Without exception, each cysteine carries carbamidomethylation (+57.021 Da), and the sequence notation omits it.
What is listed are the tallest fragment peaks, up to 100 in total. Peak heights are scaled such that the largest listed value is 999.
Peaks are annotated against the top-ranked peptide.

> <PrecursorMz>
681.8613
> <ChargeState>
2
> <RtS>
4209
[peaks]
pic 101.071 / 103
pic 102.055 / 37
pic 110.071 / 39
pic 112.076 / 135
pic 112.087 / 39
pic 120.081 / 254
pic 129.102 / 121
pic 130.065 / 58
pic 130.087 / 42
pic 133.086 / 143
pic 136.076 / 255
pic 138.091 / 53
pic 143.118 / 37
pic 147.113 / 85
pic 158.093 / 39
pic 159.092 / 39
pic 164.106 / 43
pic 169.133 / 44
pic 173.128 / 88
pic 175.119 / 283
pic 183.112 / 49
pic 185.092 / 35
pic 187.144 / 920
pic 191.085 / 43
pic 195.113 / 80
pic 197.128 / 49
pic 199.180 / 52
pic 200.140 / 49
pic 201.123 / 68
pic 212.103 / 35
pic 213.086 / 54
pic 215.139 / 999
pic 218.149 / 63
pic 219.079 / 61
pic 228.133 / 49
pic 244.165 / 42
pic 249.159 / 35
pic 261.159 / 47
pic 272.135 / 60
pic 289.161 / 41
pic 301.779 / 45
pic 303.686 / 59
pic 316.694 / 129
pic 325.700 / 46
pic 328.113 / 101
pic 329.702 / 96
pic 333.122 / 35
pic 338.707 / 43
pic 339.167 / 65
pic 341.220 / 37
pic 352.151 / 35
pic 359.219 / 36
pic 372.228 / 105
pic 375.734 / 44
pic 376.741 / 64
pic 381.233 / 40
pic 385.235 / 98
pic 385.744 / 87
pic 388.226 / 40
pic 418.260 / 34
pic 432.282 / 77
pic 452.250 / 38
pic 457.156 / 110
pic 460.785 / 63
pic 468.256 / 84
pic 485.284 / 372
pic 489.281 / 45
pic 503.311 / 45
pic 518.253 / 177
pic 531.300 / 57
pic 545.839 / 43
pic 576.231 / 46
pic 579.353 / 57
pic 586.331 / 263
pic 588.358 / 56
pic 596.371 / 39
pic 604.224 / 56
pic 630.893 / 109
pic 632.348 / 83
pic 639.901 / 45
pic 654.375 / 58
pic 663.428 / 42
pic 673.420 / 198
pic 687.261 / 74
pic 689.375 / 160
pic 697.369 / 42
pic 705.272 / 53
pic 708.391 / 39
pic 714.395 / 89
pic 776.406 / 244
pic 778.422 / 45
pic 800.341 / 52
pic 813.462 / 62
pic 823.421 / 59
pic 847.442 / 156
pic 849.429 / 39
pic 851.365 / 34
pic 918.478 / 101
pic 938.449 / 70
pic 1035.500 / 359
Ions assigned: {"147.11": "y1", "218.15": "y2", "432.28": "y4", "579.35": "y5", "708.39": "y6", "823.42": "y7", "938.45": "y8", "1035.50": "y9", "518.25": "y9^2", "215.14": "b2", "129.10": "y1-H2O", "130.09": "y1-NH3", "200.14": "y2-H2O", "201.12": "y2-NH3", "197.13": "b2-H2O", "187.14": "a2", "328.11": "int PDD", "457.16": "int PDDE", "604.22": "int PDDEF", "705.27": "int PDDEFT", "102.06": "imm. E", "120.08": "imm. F"}
First choice: TLIPDDEFTLAK
Confidence: 99%
PTMs: none
Calculated mass: 1361.7078 Da
Precursor mass error: +0.1 ppm
Bonds covered: 9 of 11
Precursor neutral mass: 1361.708 Da

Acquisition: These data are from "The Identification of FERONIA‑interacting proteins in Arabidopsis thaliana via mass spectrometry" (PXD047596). The sample material stems from Arabidopsis thaliana. The study aims to identify proteins that interact with the receptor-like kinase FERONIA in Arabidopsis thaliana. Proteins were immunoprecipitated from FER-GFP transgenic plants and compared with a GFP control pull-down by mass spectrometry. The proteins were cleaved with trypsin. Spectra from Q Exactive HF-X, fragmentation method HCD.